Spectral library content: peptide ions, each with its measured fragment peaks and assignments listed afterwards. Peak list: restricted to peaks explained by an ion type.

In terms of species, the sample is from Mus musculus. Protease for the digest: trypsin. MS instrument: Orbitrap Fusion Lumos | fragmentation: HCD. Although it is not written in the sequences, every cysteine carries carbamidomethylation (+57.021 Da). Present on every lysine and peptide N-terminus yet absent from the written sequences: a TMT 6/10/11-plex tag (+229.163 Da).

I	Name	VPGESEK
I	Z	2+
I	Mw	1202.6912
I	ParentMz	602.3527
# MZ  INTENSITY  label
155.081  12  internal PG
230.170  509  intact tag
284.124  19  internal PGE
301.244  326  a1
329.239  339  b1
376.276  134  y1
438.237  41  y6^2+
500.199  16  internal PGESE
505.319  43  y2
592.351  96  y3
612.356  22  b4
703.383  11  y4-H2O
721.394  29  y4
778.415  92  y5
828.430  14  b6
857.457  37  y6-H2O
875.467  999  y6
Reliability: 0.99

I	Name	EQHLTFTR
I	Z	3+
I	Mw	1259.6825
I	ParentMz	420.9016
# MZ  INTENSITY  label
120.081  196  imm. F
158.092  111  y1-NH3
175.119  347  y1
187.144  38  internal LT-CO
203.118  26  y3-H2O^2+
215.139  29  internal LT
221.128  217  internal TF-CO
223.155  42  internal HL-CO
230.170  352  intact tag
231.113  38  internal TF-H2O
249.123  129  internal TF
251.150  36  internal HL
259.140  237  y2-NH3
276.167  85  y2
304.155  23  b3-NH3^2+
312.668  89  b3^2+
331.218  215  a1
350.170  23  internal TFT
359.213  732  b1
405.224  24  y3-H2O
406.208  60  y3-NH3
410.728  23  b5-H2O^2+
423.235  158  y3
459.276  341  a2
480.257  128  internal QHLT
487.271  999  b2
506.273  41  y4-H2O
507.257  34  y4-NH3
524.283  532  y4
596.335  239  a3
607.303  37  b3-NH3
619.356  71  y5-H2O
624.329  185  b3
637.367  270  y5
774.425  29  y6
Reliability: 0.99

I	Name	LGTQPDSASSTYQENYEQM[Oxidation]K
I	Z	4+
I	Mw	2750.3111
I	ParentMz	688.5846
# MZ  INTENSITY  label
136.076  383  imm. Y
230.170  395  intact tag
282.109  169  internal PDS-H2O
300.119  126  internal PDS
315.260  86  a1
343.254  171  b1
376.276  434  y1
400.276  152  b2
421.172  49  internal YQE
459.313  211  y2-CH4SO
473.329  69  a3
483.313  154  b3-H2O
501.324  281  b3
523.312  147  y2
587.372  229  y3-CH4SO
601.387  218  a4
611.372  97  b4-H2O
629.382  999  b4
651.370  190  y3
716.414  188  y4-CH4SO
762.402  31  y4-H2O
780.413  161  y4
824.435  32  b6-NH3
841.462  172  b6
879.477  109  y5-CH4SO
910.483  61  b7-H2O
928.494  78  b7
943.475  57  y5
993.521  87  y6-CH4SO
999.531  72  b8
1057.519  56  y6
1086.562  53  b9
1122.562  71  y7-CH4SO
1186.562  50  y7
1256.631  33  b11-H2O
Reliability: 0.99